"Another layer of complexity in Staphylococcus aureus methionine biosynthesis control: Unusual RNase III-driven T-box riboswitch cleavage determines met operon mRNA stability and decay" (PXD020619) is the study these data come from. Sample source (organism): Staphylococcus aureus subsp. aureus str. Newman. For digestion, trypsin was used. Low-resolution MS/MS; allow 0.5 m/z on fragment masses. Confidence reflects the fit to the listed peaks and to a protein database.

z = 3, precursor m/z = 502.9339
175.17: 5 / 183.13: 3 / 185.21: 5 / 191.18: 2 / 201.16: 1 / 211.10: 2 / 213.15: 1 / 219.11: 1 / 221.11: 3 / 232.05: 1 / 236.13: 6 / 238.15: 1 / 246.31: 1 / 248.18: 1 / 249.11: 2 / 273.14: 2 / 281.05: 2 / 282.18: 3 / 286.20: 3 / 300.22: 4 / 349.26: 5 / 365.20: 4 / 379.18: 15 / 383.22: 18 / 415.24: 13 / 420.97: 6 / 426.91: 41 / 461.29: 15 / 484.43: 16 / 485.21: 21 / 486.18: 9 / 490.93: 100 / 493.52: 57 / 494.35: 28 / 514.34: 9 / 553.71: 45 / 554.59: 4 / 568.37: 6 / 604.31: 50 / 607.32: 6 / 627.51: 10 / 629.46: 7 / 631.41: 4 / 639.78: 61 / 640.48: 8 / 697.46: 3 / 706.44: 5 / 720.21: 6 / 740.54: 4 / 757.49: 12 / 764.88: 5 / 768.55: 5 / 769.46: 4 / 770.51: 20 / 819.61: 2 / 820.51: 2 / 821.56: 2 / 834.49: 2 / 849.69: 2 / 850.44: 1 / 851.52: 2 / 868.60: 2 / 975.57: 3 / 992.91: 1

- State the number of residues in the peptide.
  Length: 14 residues.

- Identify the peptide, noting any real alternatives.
  EVATNAGVK[Label:13C(6)15N(2)]DVETR[Label:13C(6)15N(4)] - near certain, 99%

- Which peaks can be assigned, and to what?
  - 185.21: y1
- 286.20: y2
- 415.24: y3
- 514.34: y4
- 629.46: y5
- 461.29: y8^2
- 553.71: y10^2
- 604.31: y11^2
- 639.78: y12^2
- 426.91: y12^3
- 300.22: b3
- 282.18: b3-H2O
- 568.37: b6-H2O
- 383.22: b4-H2O or y6^2

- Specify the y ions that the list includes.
  y1, y2, y3, y4, y5, y8, y10, y11 and y12.

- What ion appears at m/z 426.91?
  Peak at m/z 426.91, assigned y12^3: the last 12 residues (ATNAGVKDVETR), charge 3+.

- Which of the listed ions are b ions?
  b3.